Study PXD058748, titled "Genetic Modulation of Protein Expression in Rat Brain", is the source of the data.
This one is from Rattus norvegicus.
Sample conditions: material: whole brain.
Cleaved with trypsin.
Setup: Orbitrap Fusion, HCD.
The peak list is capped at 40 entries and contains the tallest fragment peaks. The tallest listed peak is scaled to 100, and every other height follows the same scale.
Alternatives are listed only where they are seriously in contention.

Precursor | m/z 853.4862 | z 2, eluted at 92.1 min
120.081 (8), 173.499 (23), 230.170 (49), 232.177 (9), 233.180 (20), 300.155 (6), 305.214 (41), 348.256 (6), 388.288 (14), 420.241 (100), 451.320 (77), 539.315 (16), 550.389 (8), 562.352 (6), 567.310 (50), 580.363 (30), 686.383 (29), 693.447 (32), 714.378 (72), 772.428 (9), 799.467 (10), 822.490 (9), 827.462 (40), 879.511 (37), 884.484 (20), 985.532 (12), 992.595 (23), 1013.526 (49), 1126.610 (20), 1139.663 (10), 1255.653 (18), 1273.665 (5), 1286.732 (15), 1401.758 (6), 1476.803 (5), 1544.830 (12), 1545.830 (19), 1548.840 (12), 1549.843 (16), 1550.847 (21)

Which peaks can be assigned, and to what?
120.08 → F immonium
300.16 → internal LGE
305.21 → intact tag
420.24 → b1
451.32 → y1
539.32 → a2
562.35 → y2-18
567.31 → b2
580.36 → y2
686.38 → a3
693.45 → y3
714.38 → b3
799.47 → a4
822.49 → y4
827.46 → b4
879.51 → y5
884.48 → b5
985.53 → a6
992.60 → y6
1013.53 → b6
1126.61 → b7
1139.66 → y7
1255.65 → b8
1286.73 → y8

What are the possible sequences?
#1 (tmtpro)-DFFLGELEK(tmtpro)	0.99

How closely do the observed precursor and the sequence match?
Theoretical m/z 853.4865; mass error -0.3 ppm.

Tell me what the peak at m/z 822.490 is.
m/z: 822.490 | Ion: y4 | Description: the last 4 residues (ELEK), charge 1+

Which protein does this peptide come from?
Triple functional domain protein (Trio, F1M0Z1), residues 2029 to 2037.

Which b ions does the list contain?
b1, b2, b3, b4, b5, b6, b7 and b8.